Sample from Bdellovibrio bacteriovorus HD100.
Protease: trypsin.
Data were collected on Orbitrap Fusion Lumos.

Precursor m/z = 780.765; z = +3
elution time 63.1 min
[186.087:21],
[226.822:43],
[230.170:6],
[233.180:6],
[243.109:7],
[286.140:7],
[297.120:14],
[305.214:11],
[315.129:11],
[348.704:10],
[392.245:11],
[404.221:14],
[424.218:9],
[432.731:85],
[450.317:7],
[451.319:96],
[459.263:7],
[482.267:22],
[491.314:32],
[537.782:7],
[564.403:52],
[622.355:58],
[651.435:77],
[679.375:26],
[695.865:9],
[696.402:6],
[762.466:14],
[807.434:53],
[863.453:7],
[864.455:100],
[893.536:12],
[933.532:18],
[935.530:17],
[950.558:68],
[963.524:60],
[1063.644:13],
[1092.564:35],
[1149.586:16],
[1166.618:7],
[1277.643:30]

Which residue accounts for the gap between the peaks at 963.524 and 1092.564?
For a gap of 129.040, the match is glutamate (E), with residue mass 129.043.

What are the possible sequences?
(tmtpro)-SVMGQGVEGQIGNQSLK(tmtpro) (confidence 0.99)

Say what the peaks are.
864.46 b6 | 451.32 y1 | 651.44 y3 | 950.56 y6 | 963.52 b7 | 622.36 b3 | 807.43 b5 | 564.40 y2 | 1092.56 b8 | 491.31 b2 | 1277.64 b10 | 679.38 b4 | 186.09 internal GQ | 933.53 y6-NH3 | 935.53 a7 | 1149.59 b9 | 762.47 y4-NH3 | 297.12 internal EGQ-H2O | 1063.64 y7 | 893.54 y5 | 305.21 whole tag | 315.13 internal EGQ | 392.25 b1 | 243.11 internal NQ | 286.14 internal GVE

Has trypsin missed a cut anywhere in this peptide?
It has none.

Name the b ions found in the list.
b1, b2, b3, b4, b5, b6, b7, b8, b9 and b10.